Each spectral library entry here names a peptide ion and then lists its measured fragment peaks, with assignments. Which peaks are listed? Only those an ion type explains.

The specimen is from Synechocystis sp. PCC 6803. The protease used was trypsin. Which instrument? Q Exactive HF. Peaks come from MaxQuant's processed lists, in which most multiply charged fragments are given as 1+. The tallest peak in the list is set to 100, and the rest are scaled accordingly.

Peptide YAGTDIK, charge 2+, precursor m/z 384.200
129.102 10 y1-H2O
130.086 4 y1-NH3
136.076 100 Imm-Y
147.113 13 y1
207.113 35 a2
235.107 8 b2
242.186 2 y2-H2O
256.092 5 GTD-H2O internal
260.197 22 y2
274.103 7 GTD internal
345.140 7 AGTD internal
375.223 3 y3
387.187 2 GTDI internal
476.272 1 y4
515.282 3 y5-H2O
533.292 28 y5
586.319 2 y6-H2O
604.330 30 y6
Confidence: 99%

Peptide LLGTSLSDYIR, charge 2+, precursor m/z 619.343
136.076 2 Imm-Y
159.077 3 GT internal
175.119 9 y1
199.180 82 a2
227.175 20 b2
272.160 2 LGT internal
284.197 6 b3
451.266 11 y3
497.253 4 y9-H2O++
653.325 26 y5
766.408 14 y6
853.441 32 y7
954.487 12 y8
993.499 16 y9-H2O
1011.510 100 y9
1124.591 9 y10
Confidence: 99%

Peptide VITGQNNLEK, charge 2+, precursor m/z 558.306
101.071 2 Imm-Q
129.102 11 y1-H2O
130.086 6 y1-NH3
147.113 10 y1
159.076 3 TG internal
185.165 100 a2
213.159 28 b2
215.139 2 IT internal
258.144 3 y2-H2O
276.155 3 y2
314.207 3 b3
342.175 2 NNL internal
389.239 2 y3
503.282 4 y4
549.301 2 prec-H2O++
617.324 8 y5
745.383 4 y6
802.404 22 y7
885.439 2 y8-H2O
886.425 6 y8-NH3
903.452 93 y8
1016.536 4 y9
Confidence: 99%